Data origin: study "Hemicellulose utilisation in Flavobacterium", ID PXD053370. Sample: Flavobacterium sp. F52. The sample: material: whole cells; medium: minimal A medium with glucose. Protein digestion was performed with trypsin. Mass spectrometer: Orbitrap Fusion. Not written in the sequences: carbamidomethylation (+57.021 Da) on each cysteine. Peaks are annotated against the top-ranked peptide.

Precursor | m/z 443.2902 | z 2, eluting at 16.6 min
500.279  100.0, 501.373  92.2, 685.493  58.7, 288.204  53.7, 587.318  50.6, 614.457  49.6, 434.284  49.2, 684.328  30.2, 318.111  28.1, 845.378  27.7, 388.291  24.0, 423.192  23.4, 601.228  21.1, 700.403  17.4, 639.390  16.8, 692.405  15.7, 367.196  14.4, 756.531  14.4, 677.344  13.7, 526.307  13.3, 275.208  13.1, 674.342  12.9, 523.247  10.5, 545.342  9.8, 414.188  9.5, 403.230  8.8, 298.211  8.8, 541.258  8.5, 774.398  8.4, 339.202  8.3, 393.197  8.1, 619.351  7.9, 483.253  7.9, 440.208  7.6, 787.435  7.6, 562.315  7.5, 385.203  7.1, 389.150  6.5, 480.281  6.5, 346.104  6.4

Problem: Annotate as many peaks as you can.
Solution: 275.21 (y2 +KK), 388.29 (y3 +L), 501.37 (y4 +L), 614.46 (y5 +I), 685.49 (y6 +A), 756.53 (y7 +A), 385.20 (b4), 367.20 (b4-H2O), 480.28 (b5-H2O), 434.28 (p-H2O++), 298.21 (AIL internal)

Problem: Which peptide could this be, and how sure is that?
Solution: EAAILLKK [almost certain, 99%]

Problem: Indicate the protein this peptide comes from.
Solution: Delta-aminolevulinic acid dehydratase (NU08_2888, A0A444VWN5, Flavobacterium anhuiense), residues 324 to 331; it is shared, with other genes numbering 1.

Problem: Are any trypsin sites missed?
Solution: Number missed: 1, directly after K7.